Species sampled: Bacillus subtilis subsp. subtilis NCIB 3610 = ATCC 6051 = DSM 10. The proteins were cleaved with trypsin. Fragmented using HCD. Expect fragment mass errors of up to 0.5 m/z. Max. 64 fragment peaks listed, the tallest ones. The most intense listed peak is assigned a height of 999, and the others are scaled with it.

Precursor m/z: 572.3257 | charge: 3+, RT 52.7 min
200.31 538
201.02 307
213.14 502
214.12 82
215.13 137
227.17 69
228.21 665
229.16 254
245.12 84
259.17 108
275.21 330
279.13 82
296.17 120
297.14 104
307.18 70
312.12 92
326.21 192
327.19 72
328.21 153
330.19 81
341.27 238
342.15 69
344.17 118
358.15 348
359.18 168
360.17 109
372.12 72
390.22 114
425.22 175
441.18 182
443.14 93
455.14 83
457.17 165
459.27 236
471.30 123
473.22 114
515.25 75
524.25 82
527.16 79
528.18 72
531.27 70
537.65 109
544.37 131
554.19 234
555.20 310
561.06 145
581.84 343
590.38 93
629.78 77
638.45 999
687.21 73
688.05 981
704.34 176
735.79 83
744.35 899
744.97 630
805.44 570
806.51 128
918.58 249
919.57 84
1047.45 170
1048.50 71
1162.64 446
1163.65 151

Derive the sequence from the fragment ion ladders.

The precursor m/z of 572.3257 at charge 3+ translates to a neutral mass of 1713.955 Da.

With water plus a proton (19.018) as the starting point, the y ladder from the C-terminus reads:
y2 275.21: +256.19 = perhaps K/Q + K/Q
y3 390.22: +115.01 = D
y5 590.38: +200.16 = a gap that may be A + E, or L/I + S, or T + V (this step gives no order)
y6 704.34: +113.96 = N
y7 805.44: +101.10 = T
y8 918.58: +113.14 = L/I
y9 1047.45: +128.87 = E
y10 1162.64: +115.19 = D
Spacing between the final y ion and MH+: 552.32 = a stretch that the mass alone does not identify

We read the b series from the N-terminus, starting from a proton (1.007):
b2 228.21: +227.20 = a gap that may be A + R, or K/Q + V, or L/I + N (this step gives no order)
b3 341.27: +113.06 = L/I

From b 341.27, y 1162.64 and the neutral mass: 212.06 = a gap that may be D + P, or L/I + V (this step gives no order)

Partial sequence: [gap 227.20]L[gap 212.06]DELTN[gap 200.16]D[gap 256.19]. L = Leu or Ile.

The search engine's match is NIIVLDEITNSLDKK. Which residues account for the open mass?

NI accounts for the 227.20 gap (calc. 227.127).
VL accounts for the 212.06 gap (calc. 212.152).
SL accounts for the 200.16 gap (calc. 200.116).
KK accounts for the 256.19 gap (calc. 256.190).
Its calculated mass is 1713.951 Da, and the precursor gives 1713.955.

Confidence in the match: firm
Labelled peaks:
mz,ion
638.45,y11++
688.05,y12++
744.35,y13++
228.21,b2
805.44,y7
1162.64,y10
581.84,y10++
275.21,y2
918.58,y8
341.27,b3
704.34,y6
1047.45,y9
1163.65,y10 13C
806.51,y7 13C
390.22,y3
590.38,y5
919.57,y8 13C
524.25,y9++
515.25,y9-H2O++
372.12,y3-H2O
1048.50,y9 13C
307.18,y8+++